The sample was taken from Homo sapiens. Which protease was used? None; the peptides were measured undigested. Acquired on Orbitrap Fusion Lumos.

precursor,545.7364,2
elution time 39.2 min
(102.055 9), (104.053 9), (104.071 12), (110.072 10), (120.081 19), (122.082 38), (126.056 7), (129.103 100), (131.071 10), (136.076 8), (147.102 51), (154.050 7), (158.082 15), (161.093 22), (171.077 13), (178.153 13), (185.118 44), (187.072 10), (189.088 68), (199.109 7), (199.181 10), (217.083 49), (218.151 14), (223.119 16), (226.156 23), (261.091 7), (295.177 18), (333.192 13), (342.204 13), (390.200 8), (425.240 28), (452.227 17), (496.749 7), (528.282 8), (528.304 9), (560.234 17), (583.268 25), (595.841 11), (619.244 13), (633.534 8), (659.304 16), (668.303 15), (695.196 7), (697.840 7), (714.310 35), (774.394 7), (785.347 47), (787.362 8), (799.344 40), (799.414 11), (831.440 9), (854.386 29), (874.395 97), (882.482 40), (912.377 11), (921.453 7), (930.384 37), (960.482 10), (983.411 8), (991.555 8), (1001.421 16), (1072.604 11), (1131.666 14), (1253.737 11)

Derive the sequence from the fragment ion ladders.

For the precursor at m/z 545.7364 in charge state 2+, the neutral mass is 1089.458 Da.

y series | from C-terminus | start H2O + H+ (19.018):
y2 161.093: +142.075 = perhaps A + A
y 560.234: +399.141 = a gap of unknown composition
y 659.304: +99.070 = V
y 787.362: +128.058 = Q
y 874.395: +87.033 = S
Remainder from the last y ion to MH+: 216.07 = a gap that may be D + T, or E + S (this step gives no order)

b fragments, read from the N-terminus, starting with one proton (1.007):
b2 217.083: +216.076 = a gap that may be C + L/I, or D + T, or E + S (this step gives no order)
b 668.303: +451.220 = a gap of unknown composition
b 799.344: +131.041 = M
b 930.384: +131.040 = M
b 1001.421: +71.037 = A
MH+ - H2O - last b ion: 71.03 = A

The complement of y 560.234 lies 137.06 from b 668.303: H

These singly charged ions give only part of the sequence: [216.076 Da]SQVHMMAA.

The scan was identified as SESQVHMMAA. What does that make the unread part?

216.076 Da is SE, whose residues add up to 216.075.
The whole peptide comes to 1089.458 Da, against 1089.458 measured.

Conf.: 99%
Identified fragments: 161.093 -> y2, 560.234 -> y5, 659.304 -> y6, 787.362 -> y7, 874.395 -> y8, 217.083 -> b2, 668.303 -> b6, 799.344 -> b7, 930.384 -> b8, 1001.421 -> b9, 912.377 -> b8-H2O, 983.411 -> b9-H2O, 189.088 -> a2, 452.227 -> internal SQVH, 102.055 -> imm E, 104.053 -> imm M, 110.072 -> imm H